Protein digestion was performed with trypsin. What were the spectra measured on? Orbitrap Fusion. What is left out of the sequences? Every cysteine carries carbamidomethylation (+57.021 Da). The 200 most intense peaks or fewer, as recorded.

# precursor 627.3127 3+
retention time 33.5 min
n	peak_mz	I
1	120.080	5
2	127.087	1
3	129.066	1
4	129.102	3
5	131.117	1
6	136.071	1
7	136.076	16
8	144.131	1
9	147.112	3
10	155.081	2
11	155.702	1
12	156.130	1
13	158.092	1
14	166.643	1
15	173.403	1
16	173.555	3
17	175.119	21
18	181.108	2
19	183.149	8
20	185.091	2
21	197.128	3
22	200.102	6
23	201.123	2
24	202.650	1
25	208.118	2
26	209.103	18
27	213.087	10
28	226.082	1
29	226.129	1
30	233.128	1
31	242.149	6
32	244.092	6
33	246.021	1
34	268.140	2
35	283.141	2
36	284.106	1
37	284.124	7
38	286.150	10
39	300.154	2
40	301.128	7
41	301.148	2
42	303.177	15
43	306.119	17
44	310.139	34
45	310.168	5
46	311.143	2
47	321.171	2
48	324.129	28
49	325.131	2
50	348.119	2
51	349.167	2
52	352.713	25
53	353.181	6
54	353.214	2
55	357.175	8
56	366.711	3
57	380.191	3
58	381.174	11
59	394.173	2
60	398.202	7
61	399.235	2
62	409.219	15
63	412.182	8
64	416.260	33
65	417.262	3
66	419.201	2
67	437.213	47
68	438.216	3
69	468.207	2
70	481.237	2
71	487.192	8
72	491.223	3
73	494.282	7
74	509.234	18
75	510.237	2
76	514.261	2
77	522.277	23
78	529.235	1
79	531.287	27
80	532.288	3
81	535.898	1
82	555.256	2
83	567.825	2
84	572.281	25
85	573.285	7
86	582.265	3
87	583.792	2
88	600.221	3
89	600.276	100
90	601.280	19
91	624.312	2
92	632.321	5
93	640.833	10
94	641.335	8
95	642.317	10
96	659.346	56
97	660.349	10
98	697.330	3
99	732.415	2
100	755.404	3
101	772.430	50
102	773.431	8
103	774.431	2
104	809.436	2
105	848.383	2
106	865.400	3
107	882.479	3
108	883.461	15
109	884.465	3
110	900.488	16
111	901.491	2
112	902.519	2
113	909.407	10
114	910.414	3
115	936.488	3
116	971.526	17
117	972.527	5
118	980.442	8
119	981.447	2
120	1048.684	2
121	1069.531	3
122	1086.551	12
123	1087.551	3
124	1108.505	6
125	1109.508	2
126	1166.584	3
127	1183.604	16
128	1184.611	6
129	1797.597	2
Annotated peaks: 136.076 imm. Y, 158.092 y1-NH3, 175.119 y1, 181.108 a2, 185.091 internal PD-CO, 200.102 internal AQ, 209.103 b2, 213.087 internal PD, 242.149 internal QL, 244.092 internal QD, 284.124 internal PDA, 286.150 y2-NH3, 300.154 internal ADI, 303.177 y2, 306.119 b3-H2O, 310.139 internal PPD, 311.143 internal PPD+i, 321.171 y5-H2O^2, 324.129 b3, 325.131 b3+i, 349.167 b6^2, 357.175 internal LQD, 381.174 internal PPDA, 399.235 y3-NH3, 409.219 a4, 412.182 internal PDAQ, 416.260 y3, 417.262 y3+i, 419.201 b4-H2O, 437.213 b4, 438.216 b4+i, 509.234 internal PPDAQ, 510.237 internal PPDAQ+i, 514.261 y4-NH3, 531.287 y4, 532.288 y4+i, 572.281 a5, 573.285 a5+i, 582.265 b5-H2O, 583.792 y10-NH3^2, 600.276 b5, 601.280 b5+i, 632.321 y11-NH3^2, 640.833 y11^2, 641.335 y11^2+i, 642.317 y5-NH3, 659.346 y5, 660.349 y5+i, 697.330 b6, 755.404 y6-NH3, 772.430 y6, 773.431 y6+i, 774.431 y6+2i, 882.479 y7-H2O, 883.461 y7-NH3, 884.465 y7-NH3+i, 900.488 y7, 901.491 y7+i, 909.407 b8, 910.414 b8+i, 971.526 y8, 972.527 y8+i, 980.442 b9, 981.447 b9+i, 1069.531 y9-NH3, 1086.551 y9, 1087.551 y9+i, 1108.505 b10, 1109.508 b10+i, 1166.584 y10-NH3, 1183.604 y10, 1184.611 y10+i
Best candidate: HADIYPPDAQLQDIQR [99%]
Modified residues: none
Calculated mass: 1878.9224 Da